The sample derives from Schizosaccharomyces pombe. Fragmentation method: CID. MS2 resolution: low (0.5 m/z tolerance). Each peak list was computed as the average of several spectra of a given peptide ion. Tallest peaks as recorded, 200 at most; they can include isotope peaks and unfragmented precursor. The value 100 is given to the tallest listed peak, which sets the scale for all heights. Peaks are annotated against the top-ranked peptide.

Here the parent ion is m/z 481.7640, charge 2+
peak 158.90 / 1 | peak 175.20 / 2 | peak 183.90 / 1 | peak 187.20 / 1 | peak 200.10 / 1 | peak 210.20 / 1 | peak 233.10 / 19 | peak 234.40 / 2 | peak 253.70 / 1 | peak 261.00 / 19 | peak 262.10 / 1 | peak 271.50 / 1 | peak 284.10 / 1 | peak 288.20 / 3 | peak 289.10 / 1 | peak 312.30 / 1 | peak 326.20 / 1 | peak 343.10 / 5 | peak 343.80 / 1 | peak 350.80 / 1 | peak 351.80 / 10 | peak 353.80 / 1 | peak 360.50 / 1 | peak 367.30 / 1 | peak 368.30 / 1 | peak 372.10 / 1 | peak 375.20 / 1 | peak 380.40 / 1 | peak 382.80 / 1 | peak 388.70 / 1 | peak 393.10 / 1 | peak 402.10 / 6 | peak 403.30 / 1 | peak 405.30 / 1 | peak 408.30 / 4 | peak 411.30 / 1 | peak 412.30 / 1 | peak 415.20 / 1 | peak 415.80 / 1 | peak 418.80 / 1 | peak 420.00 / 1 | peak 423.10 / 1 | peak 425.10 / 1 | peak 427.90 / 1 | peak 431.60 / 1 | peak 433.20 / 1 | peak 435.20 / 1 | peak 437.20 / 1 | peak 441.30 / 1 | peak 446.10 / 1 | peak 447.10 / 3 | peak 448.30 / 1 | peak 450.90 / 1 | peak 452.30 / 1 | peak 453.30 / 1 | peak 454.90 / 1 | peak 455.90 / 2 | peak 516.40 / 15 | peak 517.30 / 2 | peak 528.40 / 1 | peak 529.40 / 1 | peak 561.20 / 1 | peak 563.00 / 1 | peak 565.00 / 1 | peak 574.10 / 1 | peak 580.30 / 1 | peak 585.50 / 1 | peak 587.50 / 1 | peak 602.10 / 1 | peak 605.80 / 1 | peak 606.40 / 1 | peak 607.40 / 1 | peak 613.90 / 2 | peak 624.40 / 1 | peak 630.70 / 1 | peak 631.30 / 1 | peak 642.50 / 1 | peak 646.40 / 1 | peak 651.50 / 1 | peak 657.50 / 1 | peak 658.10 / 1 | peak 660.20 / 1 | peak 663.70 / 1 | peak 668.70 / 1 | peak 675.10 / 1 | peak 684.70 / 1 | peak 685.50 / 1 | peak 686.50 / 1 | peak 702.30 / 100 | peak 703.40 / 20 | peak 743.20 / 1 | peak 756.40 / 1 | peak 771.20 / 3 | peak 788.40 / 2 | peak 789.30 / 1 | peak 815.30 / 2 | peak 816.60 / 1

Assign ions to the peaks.
702.30  y5
703.40  y5 M+1
233.10  a2
261.00  b2
516.40  y4
351.80  y5^2
402.10  y3
408.30  y6^2
288.20  y2
771.20  b6-NH3
447.10  b3
517.30  y4 M+1
815.30  y6
403.30  y3 M+1
448.30  b3 M+1

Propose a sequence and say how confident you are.
1. FLWNNIR, firm, 99%